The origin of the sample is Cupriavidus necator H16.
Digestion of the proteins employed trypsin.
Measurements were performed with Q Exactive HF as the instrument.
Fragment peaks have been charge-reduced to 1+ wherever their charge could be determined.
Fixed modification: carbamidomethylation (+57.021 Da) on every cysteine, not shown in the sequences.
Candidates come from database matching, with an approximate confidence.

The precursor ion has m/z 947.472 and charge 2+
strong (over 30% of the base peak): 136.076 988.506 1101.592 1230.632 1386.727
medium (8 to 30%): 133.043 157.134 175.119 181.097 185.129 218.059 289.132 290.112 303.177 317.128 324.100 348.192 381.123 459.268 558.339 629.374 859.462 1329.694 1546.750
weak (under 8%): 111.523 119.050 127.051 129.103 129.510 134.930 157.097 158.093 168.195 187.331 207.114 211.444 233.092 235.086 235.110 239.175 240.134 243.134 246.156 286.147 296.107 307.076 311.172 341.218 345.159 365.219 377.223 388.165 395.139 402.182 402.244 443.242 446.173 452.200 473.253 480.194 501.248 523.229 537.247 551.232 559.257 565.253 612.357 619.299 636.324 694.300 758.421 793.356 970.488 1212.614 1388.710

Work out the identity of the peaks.
| m/z | ion |
|---|---|
| 129.103 | int GV-CO |
| 133.043 | C(cam) immonium |
| 136.076 | Y immonium |
| 157.097 | int GV |
| 157.134 | a2 |
| 158.093 | y1-NH3 |
| 175.119 | y1 |
| 185.129 | b2 |
| 207.114 | int AY-CO |
| 218.059 | int CG |
| 235.110 | int AY |
| 243.134 | int EL |
| 246.156 | y2 |
| 286.147 | y3-NH3 |
| 296.107 | int YC-CO |
| 303.177 | y3 |
| 317.128 | int CGV |
| 324.100 | int YC |
| 348.192 | b3 |
| 381.123 | int YCG |
| 395.139 | int AYC |
| 402.244 | y4 |
| 446.173 | int CGVE |
| 459.268 | y5 |
| 480.194 | int YCGV |
| 558.339 | y6 |
| 629.374 | y7 |
| 758.421 | y8 |
| 793.356 | b7 |
| 859.462 | y9 |
| 970.488 | y10-H2O |
| 988.506 | y10 |
| 1101.592 | y11 |
| 1212.614 | y12-H2O |
| 1230.632 | y12 |
| 1329.694 | y13 |
| 1386.727 | y14 |
| 1546.750 | y15 |

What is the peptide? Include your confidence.
- LAYCGVELETEAVGVGAR: 99%

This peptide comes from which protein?
Beta sliding clamp (dnaN, Q0KFR7), residues 178 to 195.

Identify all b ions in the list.
b2, b3 and b7.